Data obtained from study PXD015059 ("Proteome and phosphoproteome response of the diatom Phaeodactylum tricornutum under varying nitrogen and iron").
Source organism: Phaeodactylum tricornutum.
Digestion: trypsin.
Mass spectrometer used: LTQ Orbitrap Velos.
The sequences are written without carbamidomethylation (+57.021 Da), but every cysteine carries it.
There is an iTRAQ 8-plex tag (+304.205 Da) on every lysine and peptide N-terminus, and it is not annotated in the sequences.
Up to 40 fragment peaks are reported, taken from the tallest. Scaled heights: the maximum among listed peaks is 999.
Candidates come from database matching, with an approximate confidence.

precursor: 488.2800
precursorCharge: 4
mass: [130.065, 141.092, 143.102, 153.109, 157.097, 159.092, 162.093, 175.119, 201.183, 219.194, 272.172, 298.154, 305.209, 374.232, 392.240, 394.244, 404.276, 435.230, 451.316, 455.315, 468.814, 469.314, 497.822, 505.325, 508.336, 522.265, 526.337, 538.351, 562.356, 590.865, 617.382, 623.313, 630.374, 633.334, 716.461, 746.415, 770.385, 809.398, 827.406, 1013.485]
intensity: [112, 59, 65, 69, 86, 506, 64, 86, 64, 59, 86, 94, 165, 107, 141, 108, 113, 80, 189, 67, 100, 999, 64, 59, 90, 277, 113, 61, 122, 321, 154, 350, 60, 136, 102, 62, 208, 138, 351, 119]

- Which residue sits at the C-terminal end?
  Arginine (R)

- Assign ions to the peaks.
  {"y1 +R": 175.12, "y2 +P": 272.17, "y3 +Y": 435.23, "y4 +S": 522.27, "y5 +T": 623.31, "y6 +F": 770.39, "y7 +G": 827.41, "y8 +W": 1013.49, "b1 +S": 392.24, "b2 +L": 505.33, "b3^2 +K": 469.31, "b4^2 +W": 562.36, "b5^2 +G": 590.87, "y7-H2O": 809.40, "immonium W": 159.09, "whole tag": 305.21}

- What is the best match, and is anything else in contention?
  SLKWGFTSYPR (secure)

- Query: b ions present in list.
  b1, b2, b3, b4 and b5.

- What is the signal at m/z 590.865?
  The ion at m/z 590.865 is b5^2, corresponding to the first 5 residues (SLKWG), charge 2+.